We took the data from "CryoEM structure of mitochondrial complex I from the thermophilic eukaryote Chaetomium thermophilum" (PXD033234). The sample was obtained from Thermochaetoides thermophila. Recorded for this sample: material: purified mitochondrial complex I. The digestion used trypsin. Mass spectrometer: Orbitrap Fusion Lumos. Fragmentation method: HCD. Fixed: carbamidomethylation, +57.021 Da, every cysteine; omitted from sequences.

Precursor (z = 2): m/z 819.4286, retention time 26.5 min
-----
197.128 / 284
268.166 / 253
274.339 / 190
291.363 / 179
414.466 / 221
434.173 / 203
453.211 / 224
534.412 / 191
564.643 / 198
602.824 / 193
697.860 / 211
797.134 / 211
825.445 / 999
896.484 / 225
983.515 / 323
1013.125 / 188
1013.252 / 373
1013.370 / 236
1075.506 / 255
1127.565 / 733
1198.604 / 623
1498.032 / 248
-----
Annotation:
  825.45 y(9)
  896.48 y(10) +A
  983.52 y(11) +S
  1127.57 y(13) +GS
  1198.60 y(14) +A
  697.86 y(16) 2+ +PV
  197.13 internal PV
  268.17 internal PVA
Suggested sequence: AATPVAGSSAPPSAAGTPK (strong, 90%)
Mods: none
Formula: C70H116N20O25
Precursor error: +0.4 ppm
Explained intensity: 54%
Cleavages seen: 6 of 18
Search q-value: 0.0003
Neutral mass: 1636.843 Da